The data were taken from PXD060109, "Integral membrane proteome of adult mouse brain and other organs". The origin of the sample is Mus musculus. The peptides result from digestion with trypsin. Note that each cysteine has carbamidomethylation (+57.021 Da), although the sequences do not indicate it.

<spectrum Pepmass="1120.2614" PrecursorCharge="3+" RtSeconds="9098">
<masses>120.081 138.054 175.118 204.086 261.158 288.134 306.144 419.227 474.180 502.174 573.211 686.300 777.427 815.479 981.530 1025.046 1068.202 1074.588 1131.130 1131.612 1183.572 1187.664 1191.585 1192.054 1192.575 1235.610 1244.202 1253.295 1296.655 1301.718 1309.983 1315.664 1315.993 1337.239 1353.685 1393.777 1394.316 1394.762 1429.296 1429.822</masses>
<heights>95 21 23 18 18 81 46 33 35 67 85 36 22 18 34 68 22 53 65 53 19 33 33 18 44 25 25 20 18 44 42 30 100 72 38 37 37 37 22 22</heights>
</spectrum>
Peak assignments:
175.118: y1
981.530: y19^2+
1025.046: y20^2+
1074.588: y21^2+
1131.130: y22^2+
1187.664: y23^2+
1244.202: y24^2+
1301.718: y25^2+
1337.239: y26^2+
1393.777: y27^2+
1429.296: y28^2+
502.174: b4
573.211: b5
686.300: b6
474.180: a4
Candidate: [Gln->pyro-Glu]-QM[Oxidation]GWALADLLLVSGVATATTLAWHRVSPPAAR, fairly confident, 90%
Mods: cyclisation to pyroglutamate on the N-terminus and oxidation on M2; Mass error: -1.0 ppm; Matched intensity: 43%; Backbone bonds with an ion: 11 of 31; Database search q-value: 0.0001; From protein: Translocator protein (Tspo, P50637); Location: 104-135; Order not shown by the fragments: Q1-W4, G14-A31